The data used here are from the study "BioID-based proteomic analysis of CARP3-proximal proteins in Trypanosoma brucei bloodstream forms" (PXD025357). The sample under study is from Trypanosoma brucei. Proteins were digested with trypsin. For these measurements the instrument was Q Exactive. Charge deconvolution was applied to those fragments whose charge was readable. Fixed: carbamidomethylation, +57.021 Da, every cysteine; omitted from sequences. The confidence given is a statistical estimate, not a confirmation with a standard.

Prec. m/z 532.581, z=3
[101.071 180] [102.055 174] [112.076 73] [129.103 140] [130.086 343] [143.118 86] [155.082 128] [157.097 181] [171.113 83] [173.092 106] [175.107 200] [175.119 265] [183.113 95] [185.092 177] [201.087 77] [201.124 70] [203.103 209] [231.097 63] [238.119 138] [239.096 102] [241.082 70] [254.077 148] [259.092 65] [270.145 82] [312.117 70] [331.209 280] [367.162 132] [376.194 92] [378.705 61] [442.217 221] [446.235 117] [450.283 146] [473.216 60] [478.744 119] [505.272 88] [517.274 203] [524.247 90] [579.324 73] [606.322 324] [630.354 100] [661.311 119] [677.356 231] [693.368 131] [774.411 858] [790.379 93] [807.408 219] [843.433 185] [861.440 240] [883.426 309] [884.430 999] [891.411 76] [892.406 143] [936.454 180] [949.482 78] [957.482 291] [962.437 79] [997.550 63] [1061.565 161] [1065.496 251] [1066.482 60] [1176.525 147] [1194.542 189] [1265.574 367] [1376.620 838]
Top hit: TTQAEEENNEFKR (secure)
Modifications: none | Molecular formula: C65H102N20O27 | Matched intensity: 33% | Protein: Uncharacterized protein (Tb11.1380, Q4FKA8) | Position in protein: 105-117 | Organism: Trypanosoma brucei | Order not fixed by the main ion series: F11-K12
What each peak is:
[101.071 180] [imm Q] [102.055 174] [imm E] [112.076 73] [?] [129.103 140] [?] [130.086 343] [?] [143.118 86] [?] [155.082 128] [?] [157.097 181] [?] [171.113 83] [?] [173.092 106] [?] [175.107 200] [a2] [175.119 265] [y1] [183.113 95] [?] [185.092 177] [b2-H2O] [201.087 77] [?] [201.124 70] [?] [203.103 209] [b2] [231.097 63] [?] [238.119 138] [?] [239.096 102] [?] [241.082 70] [?] [254.077 148] [?] [259.092 65] [?] [270.145 82] [?] [312.117 70] [?] [331.209 280] [?] [367.162 132] [?] [376.194 92] [?] [378.705 61] [?] [442.217 221] [?] [446.235 117] [?] [450.283 146] [y3] [473.216 60] [?] [478.744 119] [?] [505.272 88] [?] [517.274 203] [?] [524.247 90] [y8-H2O^2] [579.324 73] [y4] [606.322 324] [?] [630.354 100] [?] [661.311 119] [?] [677.356 231] [?] [693.368 131] [y5] [774.411 858] [?] [790.379 93] [y6-NH3] [807.408 219] [y6] [843.433 185] [?] [861.440 240] [?] [883.426 309] [?] [884.430 999] [?] [891.411 76] [?] [892.406 143] [?] [936.454 180] [y7] [949.482 78] [?] [957.482 291] [?] [962.437 79] [?] [997.550 63] [?] [1061.565 161] [?] [1065.496 251] [y8] [1066.482 60] [?] [1176.525 147] [y9-H2O] [1194.542 189] [y9] [1265.574 367] [y10] [1376.620 838] [y11-NH3]